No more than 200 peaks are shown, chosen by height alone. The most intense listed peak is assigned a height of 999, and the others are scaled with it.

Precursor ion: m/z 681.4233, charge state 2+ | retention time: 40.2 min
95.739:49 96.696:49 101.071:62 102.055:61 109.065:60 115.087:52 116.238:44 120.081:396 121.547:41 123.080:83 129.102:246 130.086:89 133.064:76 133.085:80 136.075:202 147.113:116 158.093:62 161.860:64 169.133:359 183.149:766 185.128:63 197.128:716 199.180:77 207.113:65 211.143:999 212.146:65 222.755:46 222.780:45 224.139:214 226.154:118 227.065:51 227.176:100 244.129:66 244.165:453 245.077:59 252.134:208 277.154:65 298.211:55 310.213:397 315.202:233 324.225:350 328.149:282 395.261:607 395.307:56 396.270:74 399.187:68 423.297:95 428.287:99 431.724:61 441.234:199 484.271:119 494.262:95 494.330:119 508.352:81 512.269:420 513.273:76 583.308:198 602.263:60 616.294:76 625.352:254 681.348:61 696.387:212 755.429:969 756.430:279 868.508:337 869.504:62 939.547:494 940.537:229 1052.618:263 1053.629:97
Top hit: VPLIAIPTELAPK
Estimated probability: 99%
Other possibilities: none found
Precursor error: -0.7 ppm
Matched intensity: 57%
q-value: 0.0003
Observed mass: 1360.832 Da
Order taken from the database: V1-P2, P7-E9
Assignments:
immonium E: 102.055
y1-H2O: 129.102
y1-NH3: 130.086
y1: 147.113
a2: 169.133
b2: 197.128
y2-H2O: 226.154
y2: 244.165
internal LIA: 298.211
b3: 310.213
y3: 315.202
internal PLI: 324.225
internal PTE: 328.149
internal PLIA: 395.261
b4: 423.297
y4: 428.287
internal IPTE: 441.234
b5: 494.330
internal PLIAI: 508.352
internal PTELA: 512.269
internal PTELA M+1: 513.273
y7: 755.429
y7 M+1: 756.430
y8: 868.508
y8 M+1: 869.504
y9: 939.547
y10: 1052.618
y10 M+1: 1053.629

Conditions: The sample material stems from Saccharomyces cerevisiae. Peptides analysed by nano-LC-MS/MS with HCD on an Orbitrap (Q Exactive). Sample details: material: purified Dot1p protein (gel band). The proteins had been digested by trypsin. The peptides were measured on Q Exactive HF.